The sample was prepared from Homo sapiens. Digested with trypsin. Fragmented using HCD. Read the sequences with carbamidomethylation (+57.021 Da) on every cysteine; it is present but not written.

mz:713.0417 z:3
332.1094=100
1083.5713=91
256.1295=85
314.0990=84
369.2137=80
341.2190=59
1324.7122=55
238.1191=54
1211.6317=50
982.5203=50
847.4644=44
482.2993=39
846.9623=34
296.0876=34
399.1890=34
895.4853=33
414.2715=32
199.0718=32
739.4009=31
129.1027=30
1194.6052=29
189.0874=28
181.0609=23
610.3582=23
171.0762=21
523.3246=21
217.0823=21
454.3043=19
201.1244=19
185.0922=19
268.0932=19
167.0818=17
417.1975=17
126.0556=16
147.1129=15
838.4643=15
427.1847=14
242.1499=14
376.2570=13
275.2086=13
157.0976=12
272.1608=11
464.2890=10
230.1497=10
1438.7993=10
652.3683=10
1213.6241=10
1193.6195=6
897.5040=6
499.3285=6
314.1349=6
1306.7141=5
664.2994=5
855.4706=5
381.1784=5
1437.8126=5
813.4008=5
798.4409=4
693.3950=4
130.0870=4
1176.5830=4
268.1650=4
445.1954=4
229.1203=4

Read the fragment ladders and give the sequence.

A precursor at m/z 713.0417 with charge 3+ means a neutral mass of 2136.103 Da.

y series, C-terminal end first, starting from the mass of water plus a proton (19.018):
y1 147.1129: +128.0951 = K
y2 275.2086: +128.0957 = K
y3 376.2570: +101.0484 = T
y4 523.3246: +147.0676 = F
y5 652.3683: +129.0437 = E
y6 739.4009: +87.0326 = S
y7 838.4643: +99.0634 = V
y8 895.4853: +57.0210 = G
y9 982.5203: +87.0350 = S
y10 1083.5713: +101.0510 = T
y11 1211.6317: +128.0604 = Q
y12 1324.7122: +113.0805 = L/I
y13 1437.8126: +113.1004 = L/I
From the last y ion to the intact peptide (MH+): 699.30 = a gap (residues unknown)

The b series is read from the N-terminus and starts from a proton (1.007):
b2 217.0823: +216.0750 = possibly D + T, or E + S
b3 332.1094: +115.0271 = D
b4 445.1954: +113.0860 = L/I
b(n) 813.4008: +368.2054 = a gap (residues unknown)

Joining the ladders at b 445.1954 and y 1437.8126: 255.11 = a gap (residues unknown)

These singly charged ions give only part of the sequence: (216.0750 Da)DL(255.11 Da)LLQTSGVSEFTKK. Any L could be I.

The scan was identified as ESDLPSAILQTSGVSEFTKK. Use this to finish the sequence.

- ES: calculated 216.075, observed 216.0750
- PSA: calculated 255.122, observed 255.11
Calculated mass 2136.095 Da; observed 2136.103 Da.

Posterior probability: 99%
What each peak is: 332.1094 (b3+) | 1083.5713 (y10+) | 256.1295 (internal-PSA) | 314.0990 (b3-H2O+) | 369.2137 (internal-LPSA) | 1324.7122 (y12+) | 238.1191 (internal-PSA-H2O) | 1211.6317 (y11+) | 982.5203 (y9+) | 847.4644 (y16++ isotope) | 482.2993 (internal-PSAIL) | 846.9623 (y16++) | 895.4853 (y8+) | 199.0718 (b2-H2O+) | 739.4009 (y6+) | 129.1027 (y1-H2O+) | 1194.6052 (y11-NH3+) | 189.0874 (a2+) | 610.3582 (internal-PSAILQ) | 523.3246 (y4+) | 217.0823 (b2+) | 201.1244 (internal-DL-CO) | 185.0922 (internal-PS) | 167.0818 (internal-PS-H2O) | 417.1975 (a4+) | 147.1129 (y1+) | 838.4643 (y7+) | 427.1847 (b4-H2O+) | 242.1499 (internal-LQ) | 376.2570 (y3+) | 275.2086 (y2+) | 157.0976 (internal-GV) | 272.1608 (internal-SAI) | 230.1497 (internal-TK) | 652.3683 (y5+) | 1193.6195 (y11-H2O+) | 1306.7141 (y12-H2O+) | 1437.8126 (y13+) | 813.4008 (b8+) | 798.4409 (y15++) | 130.0870 (y1-NH3+) | 445.1954 (b4+) | 229.1203 (internal-DL)